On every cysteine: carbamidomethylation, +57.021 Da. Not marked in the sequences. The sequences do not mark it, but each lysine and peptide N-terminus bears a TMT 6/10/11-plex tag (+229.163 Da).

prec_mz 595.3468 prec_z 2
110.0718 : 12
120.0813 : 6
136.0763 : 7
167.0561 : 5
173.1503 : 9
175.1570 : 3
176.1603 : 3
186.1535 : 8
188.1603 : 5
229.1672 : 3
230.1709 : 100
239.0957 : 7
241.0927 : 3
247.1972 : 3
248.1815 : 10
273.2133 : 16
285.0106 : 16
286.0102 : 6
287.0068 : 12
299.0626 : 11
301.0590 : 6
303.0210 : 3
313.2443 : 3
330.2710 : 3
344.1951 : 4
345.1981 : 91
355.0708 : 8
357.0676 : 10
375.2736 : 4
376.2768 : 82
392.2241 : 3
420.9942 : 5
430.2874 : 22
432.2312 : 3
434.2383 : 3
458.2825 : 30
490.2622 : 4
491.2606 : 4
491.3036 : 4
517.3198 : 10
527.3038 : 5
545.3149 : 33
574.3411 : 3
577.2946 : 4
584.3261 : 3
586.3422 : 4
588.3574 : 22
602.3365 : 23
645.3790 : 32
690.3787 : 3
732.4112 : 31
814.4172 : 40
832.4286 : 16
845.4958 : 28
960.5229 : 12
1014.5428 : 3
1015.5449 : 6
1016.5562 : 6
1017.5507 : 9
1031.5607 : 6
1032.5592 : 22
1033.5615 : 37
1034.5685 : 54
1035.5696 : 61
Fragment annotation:
  230.1709 whole tag
  345.1981 b1
  376.2768 y1
  814.4172 b6
  545.3149 b3
  645.3790 y4
  732.4112 y5
  458.2825 b2
  845.4958 y6
  602.3365 b4
  430.2874 a2
  588.3574 y3
  517.3198 a3
  527.3038 b3-18
  586.3422 precursor-18^2+
  491.3036 y2
  584.3261 b4-18
  574.3411 a4
Best candidate: N(+0.98)LSGPDK (confidence 0.98)
Monoisotopic mass: 1188.6756 Da
Bonds covered: 6 of 6
Source protein: Vasorin (Vasn, Q9CZT5)
Measured neutral mass: 1188.679 Da
Residues the ladder does not order: none

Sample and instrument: Source species: Mus musculus. Sample conditions: strain: C57BL/6J; material: pancreatic islets.